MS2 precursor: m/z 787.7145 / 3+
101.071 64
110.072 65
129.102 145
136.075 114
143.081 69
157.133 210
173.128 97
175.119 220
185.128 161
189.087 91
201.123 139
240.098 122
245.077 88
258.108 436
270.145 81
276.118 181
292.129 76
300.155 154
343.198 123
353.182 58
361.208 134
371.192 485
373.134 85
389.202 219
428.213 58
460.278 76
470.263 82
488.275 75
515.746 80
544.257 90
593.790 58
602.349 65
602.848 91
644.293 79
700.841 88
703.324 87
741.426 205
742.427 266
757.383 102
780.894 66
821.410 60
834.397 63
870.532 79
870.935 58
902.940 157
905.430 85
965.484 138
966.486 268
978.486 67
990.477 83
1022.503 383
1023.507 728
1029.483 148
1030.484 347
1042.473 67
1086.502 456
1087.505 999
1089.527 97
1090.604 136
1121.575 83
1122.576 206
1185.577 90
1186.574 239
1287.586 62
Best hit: LADEQYQLLSSAHAVEM[Oxidation]FHR, probability 0.99
Modified residues: oxidation on M17
Elemental formula: C103H157N29O33S
Theoretical neutral mass: 2360.1219 Da
Mass error: -0.1 ppm
Explained intensity: 18%
Bond coverage: 10 of 19
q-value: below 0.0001
Precursor neutral mass: 2360.122 Da
Assigned peaks: Imm-Q 101.071; Imm-H 110.072; Imm-Y 136.075; a2 157.133; y1 175.119; b2 185.128; b3 300.155; int. DEQ 373.134; y11^2 644.293; y12^2 700.841; y13^2 757.383; y14^2 821.410; y6 834.397; y15^2 902.940; y7 905.430; y8-64 978.486; y11 1287.586

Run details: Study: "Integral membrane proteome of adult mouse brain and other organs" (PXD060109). The sample analysed here came from Mus musculus. Sample details: genotype: wild type; material: spleen; extract: integral membrane fraction (carbonate-extracted); time: adult. Cleavage enzyme: trypsin.